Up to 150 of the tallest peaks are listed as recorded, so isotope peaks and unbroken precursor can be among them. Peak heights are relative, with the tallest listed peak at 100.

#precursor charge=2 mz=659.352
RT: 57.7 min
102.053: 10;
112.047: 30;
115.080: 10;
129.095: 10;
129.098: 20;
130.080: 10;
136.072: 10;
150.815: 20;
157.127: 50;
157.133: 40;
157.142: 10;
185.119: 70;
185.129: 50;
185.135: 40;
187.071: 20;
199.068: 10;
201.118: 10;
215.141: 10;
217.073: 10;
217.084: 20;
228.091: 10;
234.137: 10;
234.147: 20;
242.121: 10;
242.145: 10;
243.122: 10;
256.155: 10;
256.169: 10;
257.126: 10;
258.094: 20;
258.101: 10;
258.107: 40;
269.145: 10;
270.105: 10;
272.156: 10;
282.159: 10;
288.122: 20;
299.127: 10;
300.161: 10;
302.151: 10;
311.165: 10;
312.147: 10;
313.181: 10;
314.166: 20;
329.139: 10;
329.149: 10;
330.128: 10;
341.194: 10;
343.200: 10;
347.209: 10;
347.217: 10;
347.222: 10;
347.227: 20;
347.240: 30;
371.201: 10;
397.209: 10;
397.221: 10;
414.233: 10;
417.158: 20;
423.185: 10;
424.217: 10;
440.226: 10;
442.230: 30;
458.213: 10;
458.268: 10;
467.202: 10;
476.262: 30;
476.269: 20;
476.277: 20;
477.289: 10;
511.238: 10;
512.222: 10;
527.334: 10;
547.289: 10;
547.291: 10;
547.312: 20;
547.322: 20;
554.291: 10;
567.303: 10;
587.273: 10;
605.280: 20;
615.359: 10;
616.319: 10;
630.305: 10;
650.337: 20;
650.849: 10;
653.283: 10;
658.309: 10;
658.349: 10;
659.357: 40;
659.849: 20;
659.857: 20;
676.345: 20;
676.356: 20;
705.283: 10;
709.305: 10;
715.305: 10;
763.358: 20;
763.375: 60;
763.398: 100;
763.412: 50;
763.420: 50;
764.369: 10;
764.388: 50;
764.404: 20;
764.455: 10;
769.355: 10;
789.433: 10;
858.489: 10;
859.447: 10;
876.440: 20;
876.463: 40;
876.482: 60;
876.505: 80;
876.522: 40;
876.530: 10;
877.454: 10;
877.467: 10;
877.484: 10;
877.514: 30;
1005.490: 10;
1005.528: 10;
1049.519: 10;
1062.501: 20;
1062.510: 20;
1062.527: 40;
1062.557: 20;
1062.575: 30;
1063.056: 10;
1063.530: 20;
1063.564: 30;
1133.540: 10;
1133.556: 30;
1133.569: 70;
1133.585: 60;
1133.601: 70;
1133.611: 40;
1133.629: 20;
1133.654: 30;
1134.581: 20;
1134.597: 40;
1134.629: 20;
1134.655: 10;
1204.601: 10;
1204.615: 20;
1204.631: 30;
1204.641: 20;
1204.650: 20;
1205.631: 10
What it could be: {"LAAGELSEAELSK": "near certain"}
Calculated mass: 1316.6824 Da
Matched intensity: 20%
From protein: 30S ribosomal protein 3, chloroplastic (CHLRE_02g083950v5, A8I8A3)
Stretches of unproven order: S12-K13
Peaks accounted for:
* 157.13 = a2
* 185.13 = b2
* 234.15 = y2
* 256.17 = b3
* 258.11 = int. AGE
* 313.18 = b4
* 330.13 = int. EAE
* 347.23 = y3
* 414.23 = a5
* 424.22 = b5-H2O
* 442.23 = b5
* 458.27 = y4-H2O
* 476.27 = y4
* 547.31 = y5
* 650.34 = parent-H2O^2+
* 676.36 = y6
* 763.38 = y7
* 859.45 = y8-NH3
* 876.46 = y8
* 1005.53 = y9
* 1062.53 = y10
* 1133.57 = y11
* 1204.62 = y12

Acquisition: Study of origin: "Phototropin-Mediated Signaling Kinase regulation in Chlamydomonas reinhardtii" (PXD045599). The sample derives from Chlamydomonas reinhardtii. The peptides come from proteins digested with trypsin. Note that the instrument was TripleTOF 5600.